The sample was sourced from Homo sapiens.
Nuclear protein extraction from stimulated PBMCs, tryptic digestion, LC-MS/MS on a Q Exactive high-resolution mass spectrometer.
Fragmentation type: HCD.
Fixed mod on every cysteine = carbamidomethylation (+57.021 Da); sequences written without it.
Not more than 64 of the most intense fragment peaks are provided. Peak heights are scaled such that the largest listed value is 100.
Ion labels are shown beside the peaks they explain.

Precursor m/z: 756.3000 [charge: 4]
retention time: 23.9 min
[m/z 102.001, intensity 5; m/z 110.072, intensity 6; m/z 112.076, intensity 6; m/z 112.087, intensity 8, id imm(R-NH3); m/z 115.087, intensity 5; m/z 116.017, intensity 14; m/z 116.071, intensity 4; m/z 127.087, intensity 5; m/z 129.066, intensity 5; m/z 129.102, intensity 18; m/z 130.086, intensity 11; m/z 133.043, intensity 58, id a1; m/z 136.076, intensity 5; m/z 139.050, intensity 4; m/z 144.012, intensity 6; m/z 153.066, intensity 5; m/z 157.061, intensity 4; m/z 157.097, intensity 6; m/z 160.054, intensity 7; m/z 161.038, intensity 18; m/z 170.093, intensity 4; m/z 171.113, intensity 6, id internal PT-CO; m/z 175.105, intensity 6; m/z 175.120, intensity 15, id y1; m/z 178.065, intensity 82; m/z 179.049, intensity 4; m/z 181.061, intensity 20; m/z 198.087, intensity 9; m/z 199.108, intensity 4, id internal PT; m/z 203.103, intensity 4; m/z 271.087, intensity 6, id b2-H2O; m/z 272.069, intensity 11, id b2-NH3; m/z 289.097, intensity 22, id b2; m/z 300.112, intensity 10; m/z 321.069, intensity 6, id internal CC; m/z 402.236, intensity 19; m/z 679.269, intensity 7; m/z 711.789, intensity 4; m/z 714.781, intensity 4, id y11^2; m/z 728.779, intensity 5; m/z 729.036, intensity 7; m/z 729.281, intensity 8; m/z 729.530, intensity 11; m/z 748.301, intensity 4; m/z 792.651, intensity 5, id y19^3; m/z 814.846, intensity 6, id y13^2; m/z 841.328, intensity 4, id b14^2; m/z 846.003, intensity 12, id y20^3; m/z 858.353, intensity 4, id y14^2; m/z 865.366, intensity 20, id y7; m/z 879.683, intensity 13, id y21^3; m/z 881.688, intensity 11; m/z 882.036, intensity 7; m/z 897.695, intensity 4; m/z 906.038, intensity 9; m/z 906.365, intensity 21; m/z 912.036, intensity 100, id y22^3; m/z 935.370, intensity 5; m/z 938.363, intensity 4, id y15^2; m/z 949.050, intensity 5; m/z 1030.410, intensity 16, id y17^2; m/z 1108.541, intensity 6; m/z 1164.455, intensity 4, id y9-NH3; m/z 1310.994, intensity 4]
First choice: CQPTCCRPSCSISSCCRPSCCVSR
Conf.: high
Other contenders: none found
Modifications: only the fixed ones; Molecular formula: C111H188N42O41S8; Monoisotopic mass: 3021.1683 Da; Error: +0.9 ppm; Matched intensity: 45%; From protein: Keratin-associated protein 4-6 (KRTAP4-6, Q9BYQ5); Taxon: Homo sapiens; Neutral mass: 3021.171 Da